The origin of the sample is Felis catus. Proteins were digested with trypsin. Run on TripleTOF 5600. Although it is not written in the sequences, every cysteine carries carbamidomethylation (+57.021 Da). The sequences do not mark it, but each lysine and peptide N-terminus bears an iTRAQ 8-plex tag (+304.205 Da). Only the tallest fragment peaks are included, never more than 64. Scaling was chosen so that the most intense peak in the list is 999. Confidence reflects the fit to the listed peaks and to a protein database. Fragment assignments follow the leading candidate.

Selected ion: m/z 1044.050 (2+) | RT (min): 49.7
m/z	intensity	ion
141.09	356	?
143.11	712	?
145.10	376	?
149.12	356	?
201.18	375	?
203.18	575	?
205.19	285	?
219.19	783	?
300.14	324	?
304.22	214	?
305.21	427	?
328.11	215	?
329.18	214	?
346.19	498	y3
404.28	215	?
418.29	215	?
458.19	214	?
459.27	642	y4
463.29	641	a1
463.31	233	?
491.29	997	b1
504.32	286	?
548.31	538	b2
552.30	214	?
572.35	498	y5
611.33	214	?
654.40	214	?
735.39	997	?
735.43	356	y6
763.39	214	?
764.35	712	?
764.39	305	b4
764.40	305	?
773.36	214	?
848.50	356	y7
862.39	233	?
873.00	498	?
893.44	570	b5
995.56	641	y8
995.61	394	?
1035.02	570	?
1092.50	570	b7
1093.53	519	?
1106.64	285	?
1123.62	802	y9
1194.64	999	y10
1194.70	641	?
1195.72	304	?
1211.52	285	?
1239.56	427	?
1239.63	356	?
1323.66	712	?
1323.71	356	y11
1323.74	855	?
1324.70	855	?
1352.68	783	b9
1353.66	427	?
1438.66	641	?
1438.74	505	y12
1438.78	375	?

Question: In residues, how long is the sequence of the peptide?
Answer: The peptide has 15 residues.

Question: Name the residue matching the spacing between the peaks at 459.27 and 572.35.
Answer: The gap amounts to 113.08; the matching residue is leucine or isoleucine (L/I) at residue mass 113.08.

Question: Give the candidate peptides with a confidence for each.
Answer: {"WGTDEAQFIYILGNR": "near certain, 99%"}